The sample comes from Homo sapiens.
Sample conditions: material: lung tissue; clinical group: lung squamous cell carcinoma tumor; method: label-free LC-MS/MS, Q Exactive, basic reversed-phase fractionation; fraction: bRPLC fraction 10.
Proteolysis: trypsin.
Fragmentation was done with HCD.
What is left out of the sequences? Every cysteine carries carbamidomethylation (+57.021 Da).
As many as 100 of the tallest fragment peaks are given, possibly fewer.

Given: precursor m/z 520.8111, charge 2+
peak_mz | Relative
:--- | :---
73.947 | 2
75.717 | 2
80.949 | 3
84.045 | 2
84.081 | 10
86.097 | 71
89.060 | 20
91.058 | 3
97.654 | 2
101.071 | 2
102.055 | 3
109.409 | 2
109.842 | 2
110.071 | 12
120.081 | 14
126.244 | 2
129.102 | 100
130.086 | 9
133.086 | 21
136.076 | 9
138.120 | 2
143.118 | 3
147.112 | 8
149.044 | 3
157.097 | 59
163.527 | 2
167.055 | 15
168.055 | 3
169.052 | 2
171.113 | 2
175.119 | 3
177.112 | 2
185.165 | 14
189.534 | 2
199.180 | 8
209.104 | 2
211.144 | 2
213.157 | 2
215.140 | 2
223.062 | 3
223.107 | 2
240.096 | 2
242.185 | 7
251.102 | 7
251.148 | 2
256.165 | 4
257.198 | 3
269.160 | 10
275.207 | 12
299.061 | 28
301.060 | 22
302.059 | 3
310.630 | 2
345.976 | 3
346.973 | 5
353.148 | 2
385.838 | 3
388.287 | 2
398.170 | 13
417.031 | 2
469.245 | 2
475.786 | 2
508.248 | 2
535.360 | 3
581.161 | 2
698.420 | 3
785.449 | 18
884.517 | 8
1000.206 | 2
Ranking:
1. [Carbamyl]-LVSYFIKK (confidence 99%)
Modifications: carbamylation on the N-terminus | Theoretical neutral mass: 1039.6066 Da | Precursor error: +1.0 ppm | Matched intensity: 60% | Bonds covered: 7 of 7 | Protein's organism: Homo sapiens | Residues the ladder does not order: none
Peak assignments: [(84.081, "imm(K-NH3)"), (86.097, "imm(L/I)"), (120.081, "imm(F)"), (129.102, "a1"), (130.086, "y1-NH3"), (136.076, "imm(Y)"), (147.112, "y1"), (157.097, "b1"), (223.107, "int SY-CO"), (242.185, "int IK"), (251.102, "int SY"), (256.165, "b2"), (257.198, "y2-H2O"), (275.207, "y2"), (388.287, "y3"), (398.170, "int SYF"), (535.360, "y4"), (698.420, "y5"), (785.449, "y6"), (884.517, "y7")]